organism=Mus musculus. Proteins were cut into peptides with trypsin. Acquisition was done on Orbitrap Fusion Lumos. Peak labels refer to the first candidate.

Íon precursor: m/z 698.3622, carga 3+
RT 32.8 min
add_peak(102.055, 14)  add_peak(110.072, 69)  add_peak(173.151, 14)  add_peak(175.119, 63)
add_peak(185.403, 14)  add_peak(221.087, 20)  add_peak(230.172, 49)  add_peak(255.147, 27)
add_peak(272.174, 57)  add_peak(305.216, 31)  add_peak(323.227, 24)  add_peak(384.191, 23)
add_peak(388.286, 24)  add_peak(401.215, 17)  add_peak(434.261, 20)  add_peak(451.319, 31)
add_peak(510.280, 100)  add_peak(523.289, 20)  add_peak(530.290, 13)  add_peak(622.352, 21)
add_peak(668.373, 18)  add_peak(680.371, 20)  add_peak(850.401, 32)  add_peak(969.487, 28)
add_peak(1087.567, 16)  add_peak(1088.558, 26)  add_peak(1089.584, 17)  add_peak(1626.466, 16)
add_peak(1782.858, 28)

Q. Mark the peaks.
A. {"y1": 175.119, "y2": 272.174, "y4": 510.280, "y7²⁺": 622.352, "b1": 434.261, "b4": 850.401, "y2-NH3": 255.147, "E immonium": 102.055, "H immonium": 110.072, "whole tag": 305.216}

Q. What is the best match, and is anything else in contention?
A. (tmtpro)-EWDDWK(tmtpro)DTHPR
Conf.: 99%

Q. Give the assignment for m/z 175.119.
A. Identity of m/z 175.119: y1 - the last residue (R), charge 1+.

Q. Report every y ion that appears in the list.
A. y1, y2, y4 and y7.